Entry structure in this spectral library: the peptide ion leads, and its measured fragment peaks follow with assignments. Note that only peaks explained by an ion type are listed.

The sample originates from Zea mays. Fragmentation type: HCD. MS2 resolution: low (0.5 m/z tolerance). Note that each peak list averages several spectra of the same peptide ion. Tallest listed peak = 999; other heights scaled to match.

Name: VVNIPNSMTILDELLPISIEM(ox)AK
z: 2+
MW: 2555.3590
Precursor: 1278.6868
m/e,I(rel),Ion
171.22,158,a2
199.22,232,b2
313.28,999,b3
365.27,82,y3
398.38,195,a4
426.35,106,b4
494.35,115,y4
630.47,105,y11++
694.44,221,y6
904.58,970,y8
905.57,397,y8 iso1
1017.66,222,y9
1018.67,107,y9 iso1
1130.72,96,y10
1259.77,102,y11
1374.84,181,y12
1375.79,109,y12 iso1
1487.86,172,y13
1488.90,134,y13 iso1
Estimated confidence: confident, 99%

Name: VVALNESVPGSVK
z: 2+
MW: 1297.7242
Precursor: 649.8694
m/e,I(rel),Ion
147.13,33,y1
171.15,481,a2
199.19,450,b2
228.16,38,y2-H2O
242.15,30,a3
270.21,374,b3
355.29,49,a4
383.31,32,b4
390.30,32,y4
469.38,80,a5 or y5-H2O
487.37,999,y5
488.34,179,y5 iso1
497.39,36,b5
586.42,114,y6
587.47,40,y6 iso1
673.49,248,y7
674.47,58,y7 iso1
802.50,187,y8
803.49,44,y8 iso1
899.53,57,y9-NH3
916.56,418,y9
917.58,125,y9 iso1
1029.63,151,y10
1030.71,53,y10 iso1
1100.65,268,y11
1101.64,107,y11 iso1
Estimated confidence: confident, 99%

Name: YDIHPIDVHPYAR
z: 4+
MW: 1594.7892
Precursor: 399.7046
m/e,I(rel),Ion
279.18,207,b2
420.34,53,y7-H2O++
489.35,445,y4-NH3
490.35,149,y4-NH3 iso1
534.48,714,y9++
643.44,707,y5
742.51,484,y6
840.46,69,y7-NH3
857.49,999,y7
Estimated confidence: confident, 99%

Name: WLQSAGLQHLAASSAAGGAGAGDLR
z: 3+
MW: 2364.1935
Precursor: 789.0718
m/e,I(rel),Ion
159.12,650,W immonium
175.15,203,y1
272.21,683,a2
288.27,999,y2
300.23,270,b2
588.43,395,y6
716.52,329,y8
773.51,981,y9
774.54,366,y9 iso1
844.54,634,y10
845.53,236,y10 iso1
890.80,266,y20++
915.57,298,y11
969.82,302,y22++
1002.59,246,y12
1033.74,235,y23++
1089.71,420,y13
1090.71,283,y13 iso1
1160.63,365,y14
1231.65,426,y15
1232.66,211,y15 iso1
1344.81,226,y16
Estimated confidence: confident, 99%